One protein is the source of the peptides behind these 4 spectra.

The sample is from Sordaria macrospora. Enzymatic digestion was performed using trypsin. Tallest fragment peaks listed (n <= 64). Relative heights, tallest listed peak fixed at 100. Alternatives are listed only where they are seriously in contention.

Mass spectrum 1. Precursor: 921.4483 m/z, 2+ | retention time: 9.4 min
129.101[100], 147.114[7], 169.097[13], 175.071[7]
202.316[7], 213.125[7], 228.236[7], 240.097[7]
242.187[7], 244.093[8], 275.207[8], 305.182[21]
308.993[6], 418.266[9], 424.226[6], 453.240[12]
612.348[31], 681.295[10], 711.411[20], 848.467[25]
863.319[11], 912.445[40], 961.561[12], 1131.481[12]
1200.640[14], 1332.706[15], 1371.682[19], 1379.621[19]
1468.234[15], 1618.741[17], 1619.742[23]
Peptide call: EQHDDQQLHVGHISAK (prob. 99%)
Peak labels: {"y1-H2O": 129.10, "prec-H2O^2+": 912.45, "y6": 612.35, "y8": 848.47, "y3": 305.18, "y7": 711.41, "y12": 1332.71, "y11-NH3": 1200.64, "b9": 1131.48, "y9": 961.56, "b7-H2O": 863.32, "y4": 418.27, "internal-DQ": 244.09, "y1": 147.11, "b2-H2O": 240.10}

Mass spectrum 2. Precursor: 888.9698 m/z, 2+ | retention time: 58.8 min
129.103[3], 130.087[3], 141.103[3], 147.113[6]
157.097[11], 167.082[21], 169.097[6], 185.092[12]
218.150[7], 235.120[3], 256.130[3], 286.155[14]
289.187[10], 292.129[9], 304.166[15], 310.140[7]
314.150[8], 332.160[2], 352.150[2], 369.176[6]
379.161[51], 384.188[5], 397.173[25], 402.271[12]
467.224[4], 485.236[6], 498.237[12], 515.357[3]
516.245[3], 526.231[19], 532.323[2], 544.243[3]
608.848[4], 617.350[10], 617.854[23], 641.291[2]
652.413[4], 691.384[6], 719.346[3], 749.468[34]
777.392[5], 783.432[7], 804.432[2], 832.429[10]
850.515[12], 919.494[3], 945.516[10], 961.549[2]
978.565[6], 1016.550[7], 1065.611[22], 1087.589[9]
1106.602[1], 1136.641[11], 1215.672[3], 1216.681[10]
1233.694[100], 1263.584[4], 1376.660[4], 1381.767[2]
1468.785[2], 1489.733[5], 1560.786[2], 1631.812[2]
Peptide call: [-17.0265]-QTPSFPASQTPHILAAK (prob. 99%)
Peak labels: {"y12": 1233.69, "b4-H2O": 379.16, "y7": 749.47, "b4": 397.17, "y10": 1065.61, "b5-H2O": 526.23, "y4": 402.27, "a2": 185.09, "y8": 850.52, "y11": 1136.64, "y12-NH3": 1216.68, "y3": 289.19, "y12^2+": 617.35, "b3-H2O": 292.13, "internal-PSF-H2O": 314.15, "y2": 218.15, "b3": 310.14, "y9": 978.57, "internal-PASQT": 485.24, "y1": 147.11, "internal-PA": 169.10, "a4": 369.18, "internal-PASQ": 384.19, "y6": 652.41, "y5": 515.36, "internal-PA-CO": 141.10, "y1-NH3": 130.09, "internal-PAS": 256.13, "b5": 544.24, "a5": 516.25, "y12-H2O": 1215.67, "internal-PH": 235.12, "y1-H2O": 129.10, "y9-NH3": 961.55, "internal-PHILA": 532.32, "b6": 641.29, "internal-PSF": 332.16}

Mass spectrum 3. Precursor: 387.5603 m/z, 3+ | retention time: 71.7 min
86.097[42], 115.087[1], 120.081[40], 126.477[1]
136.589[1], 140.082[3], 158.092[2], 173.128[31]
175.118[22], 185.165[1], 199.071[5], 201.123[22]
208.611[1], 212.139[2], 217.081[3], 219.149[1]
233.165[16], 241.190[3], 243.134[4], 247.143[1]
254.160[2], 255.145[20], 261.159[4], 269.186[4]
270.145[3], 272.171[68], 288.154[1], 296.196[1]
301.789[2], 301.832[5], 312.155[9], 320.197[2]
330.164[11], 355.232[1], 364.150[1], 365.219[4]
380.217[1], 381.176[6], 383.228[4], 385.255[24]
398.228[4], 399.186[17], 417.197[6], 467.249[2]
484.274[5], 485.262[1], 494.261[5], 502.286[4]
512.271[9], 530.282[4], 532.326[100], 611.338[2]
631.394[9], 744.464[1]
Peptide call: SLESLVFIPR (prob. 99%)
Peak labels: {"y4": 532.33, "y2": 272.17, "immonium L/I": 86.10, "immonium F": 120.08, "a2": 173.13, "y3": 385.26, "b2": 201.12, "y1": 175.12, "y2-NH3": 255.15, "b4-H2O": 399.19, "internal-FI-CO": 233.17, "b3": 330.16, "b3-H2O": 312.16, "b5-H2O": 512.27, "y5": 631.39, "b4": 417.20, "internal-ES-H2O": 199.07, "internal-FI": 261.16, "b5": 530.28, "a5": 502.29, "internal-LE": 243.13, "internal-ES": 217.08, "b6-H2O": 611.34, "y2-H2O": 254.16, "y1-NH3": 158.09, "internal-VF": 247.14, "y2^2+": 136.59, "internal-VF-CO": 219.15}

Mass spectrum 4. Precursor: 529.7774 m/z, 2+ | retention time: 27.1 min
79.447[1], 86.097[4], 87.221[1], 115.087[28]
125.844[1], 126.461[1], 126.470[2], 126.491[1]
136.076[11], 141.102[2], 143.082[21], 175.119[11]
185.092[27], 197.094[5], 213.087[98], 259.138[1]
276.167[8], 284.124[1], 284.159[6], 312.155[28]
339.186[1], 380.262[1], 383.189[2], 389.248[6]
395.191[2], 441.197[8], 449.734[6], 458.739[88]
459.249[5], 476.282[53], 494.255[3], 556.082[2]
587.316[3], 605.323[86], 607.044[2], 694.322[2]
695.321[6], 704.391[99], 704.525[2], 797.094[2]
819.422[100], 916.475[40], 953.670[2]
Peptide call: AAPDVESITR (prob. 99%)
Peak labels: {"y7": 819.42, "y6": 704.39, "internal-PD": 213.09, "y8^2+": 458.74, "y5": 605.32, "y4": 476.28, "y8": 916.48, "a2": 115.09, "internal-PDV": 312.16, "internal-PD-CO": 185.09, "b2": 143.08, "y1": 175.12, "internal-PDVE": 441.20, "y2": 276.17, "y8-H2O^2+": 449.73, "y3": 389.25, "y4-NH3": 459.25, "immonium L/I": 86.10, "y5-H2O": 587.32, "y9^2+": 494.26, "internal-APDV": 383.19, "internal-APD": 284.12, "y2-NH3": 259.14}

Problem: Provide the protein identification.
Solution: Methyltransferase domain-containing protein (SMACR_09004, A0A8S8ZZT5).

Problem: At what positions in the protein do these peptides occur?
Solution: SLESLVFIPR (27-36), QTPSFPASQTPHILAAK (175-191), EQHDDQQLHVGHISAK (218-233), AAPDVESITR (243-252).

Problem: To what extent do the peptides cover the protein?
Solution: 16% of the protein: 53 of 341 residues.